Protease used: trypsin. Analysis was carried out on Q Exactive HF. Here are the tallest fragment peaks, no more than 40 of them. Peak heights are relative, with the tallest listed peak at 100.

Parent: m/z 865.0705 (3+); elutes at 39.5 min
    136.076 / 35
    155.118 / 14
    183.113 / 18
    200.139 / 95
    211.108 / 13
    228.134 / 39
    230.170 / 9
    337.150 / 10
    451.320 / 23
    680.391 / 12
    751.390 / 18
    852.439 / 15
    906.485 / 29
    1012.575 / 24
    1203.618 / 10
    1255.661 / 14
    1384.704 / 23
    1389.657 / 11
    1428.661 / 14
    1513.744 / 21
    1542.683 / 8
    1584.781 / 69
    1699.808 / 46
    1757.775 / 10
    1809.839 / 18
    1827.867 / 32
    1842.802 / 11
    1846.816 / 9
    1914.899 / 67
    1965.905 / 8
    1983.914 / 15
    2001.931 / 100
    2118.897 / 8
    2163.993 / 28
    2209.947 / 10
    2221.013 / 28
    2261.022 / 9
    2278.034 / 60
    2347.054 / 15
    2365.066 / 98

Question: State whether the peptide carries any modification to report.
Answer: Yep: a TMTpro tag on K20.

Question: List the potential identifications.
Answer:
* NLSGGYSSQDAEEQDREFEK[TMTpro]	confident

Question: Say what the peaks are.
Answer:
136.076  imm. Y
200.139  a2
211.108  b2-NH3
228.134  b2
451.320  y1
1012.575  y5
1255.661  y7
1384.704  y8
1513.744  y9
1584.781  y10
1699.808  y11
1827.867  y12
1914.899  y13
1983.914  y14-H2O
2001.931  y14
2261.022  y17-H2O

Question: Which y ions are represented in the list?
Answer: y1, y5, y7, y8, y9, y10, y11, y12, y13 and y14.

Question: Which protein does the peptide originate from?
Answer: Tankyrase 1 binding protein 1 (Tnks1bp1, D3ZF26), residues 901 to 920.